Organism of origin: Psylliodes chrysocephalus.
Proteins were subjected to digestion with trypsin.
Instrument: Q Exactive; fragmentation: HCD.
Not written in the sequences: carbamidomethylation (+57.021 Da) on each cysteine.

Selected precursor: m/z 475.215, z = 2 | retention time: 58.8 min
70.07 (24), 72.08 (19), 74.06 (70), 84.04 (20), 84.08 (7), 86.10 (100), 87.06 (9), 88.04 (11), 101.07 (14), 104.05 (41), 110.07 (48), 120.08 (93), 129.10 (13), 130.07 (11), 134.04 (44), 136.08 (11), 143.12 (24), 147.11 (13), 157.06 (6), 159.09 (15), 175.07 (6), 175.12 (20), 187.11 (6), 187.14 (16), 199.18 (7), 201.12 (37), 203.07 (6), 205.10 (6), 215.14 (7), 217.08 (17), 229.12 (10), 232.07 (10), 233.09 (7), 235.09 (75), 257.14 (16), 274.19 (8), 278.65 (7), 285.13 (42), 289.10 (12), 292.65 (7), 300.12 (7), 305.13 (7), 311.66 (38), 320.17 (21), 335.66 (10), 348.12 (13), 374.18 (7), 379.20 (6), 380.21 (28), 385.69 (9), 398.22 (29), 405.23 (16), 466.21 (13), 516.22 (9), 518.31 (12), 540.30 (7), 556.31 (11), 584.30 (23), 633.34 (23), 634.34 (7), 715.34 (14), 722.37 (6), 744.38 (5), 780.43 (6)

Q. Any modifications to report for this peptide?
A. Nope.

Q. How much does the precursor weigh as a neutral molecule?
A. Neutral mass = 2 × (m/z − 1.00728) = 948.415 Da.

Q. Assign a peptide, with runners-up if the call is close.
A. HFLWMTD (0.95)

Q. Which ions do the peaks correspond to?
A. 74.06 imm T, 86.10 imm L/I, 88.04 imm D, 104.05 imm M, 110.07 imm H, 120.08 imm F, 134.04 y1, 159.09 imm W, 205.10 int(MT-CO), 217.08 y2-H2O, 233.09 int(MT), 235.09 y2, 257.14 a2, 285.13 b2, 292.65 b4^2, 348.12 y3-H2O, 380.21 b3-H2O, 398.22 b3, 466.21 precursor-H2O^2, 556.31 a4, 584.30 b4, 715.34 b5

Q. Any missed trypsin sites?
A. No.

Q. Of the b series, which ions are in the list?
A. b2, b3, b4 and b5.

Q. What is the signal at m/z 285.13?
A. The signal at m/z 285.13 is annotated b2: the first 2 residues (HF), charge 1+.

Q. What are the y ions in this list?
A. y1 and y2.